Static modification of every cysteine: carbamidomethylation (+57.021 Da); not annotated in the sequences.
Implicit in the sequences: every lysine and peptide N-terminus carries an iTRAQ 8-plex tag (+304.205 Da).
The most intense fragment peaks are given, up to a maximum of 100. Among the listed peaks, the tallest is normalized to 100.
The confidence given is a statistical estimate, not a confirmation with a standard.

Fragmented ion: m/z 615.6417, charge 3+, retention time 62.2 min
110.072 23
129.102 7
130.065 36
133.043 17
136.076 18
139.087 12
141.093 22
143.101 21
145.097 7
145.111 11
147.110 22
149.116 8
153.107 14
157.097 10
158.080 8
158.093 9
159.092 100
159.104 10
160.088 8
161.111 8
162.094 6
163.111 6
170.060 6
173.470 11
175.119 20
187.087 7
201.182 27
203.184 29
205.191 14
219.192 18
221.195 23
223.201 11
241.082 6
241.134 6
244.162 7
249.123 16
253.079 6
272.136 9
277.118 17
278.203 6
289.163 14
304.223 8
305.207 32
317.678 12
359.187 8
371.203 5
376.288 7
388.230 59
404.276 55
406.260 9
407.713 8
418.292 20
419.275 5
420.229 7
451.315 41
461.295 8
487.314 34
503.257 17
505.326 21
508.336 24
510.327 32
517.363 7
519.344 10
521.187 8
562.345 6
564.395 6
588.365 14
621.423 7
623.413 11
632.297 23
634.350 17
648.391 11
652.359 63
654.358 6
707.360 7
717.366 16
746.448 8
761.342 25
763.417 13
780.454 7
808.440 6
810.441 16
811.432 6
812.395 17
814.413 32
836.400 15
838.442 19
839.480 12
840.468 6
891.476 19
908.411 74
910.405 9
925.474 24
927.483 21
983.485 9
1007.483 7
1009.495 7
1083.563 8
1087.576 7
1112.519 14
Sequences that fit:
#1 VTM(+15.99)WVFEEDVGGR, 0.99
Mods: oxidation on M3 | Formula: C75[13C]7H125N20[15N]O25S | Calculated monoisotopic mass: 1843.9081 Da | Neutral mass: 1843.903 Da | Order taken from the database: none
Peak annotations:
175.119 → y1
289.163 → y3
388.230 → y4
503.257 → y5
632.297 → y6
761.342 → y7
908.411 → y8
1007.483 → y9
404.276 → b1
505.326 → b2
652.359 → b3
838.442 → b4
158.093 → y1-NH3
272.136 → y3-NH3
371.203 → y4-NH3
487.314 → b2-H2O
588.365 → b3-CH4SO
634.350 → b3-H2O
376.288 → a1
521.187 → internal-FEED
159.092 → immonium W

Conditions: This one is from Sus scrofa domesticus. Recorded for this sample: run type: fraction series; strain: Duroc x Landrace x Large White crossbred; material: longissimus dorsi skeletal muscle; multiplexed diets: control (1.31% lysine), lysine deficiency (0.83% lysine), lysine rescue, pooled reference; fraction: 12. Cleaved with trypsin. Note that the data were acquired on Orbitrap Fusion with HCD fragmentation.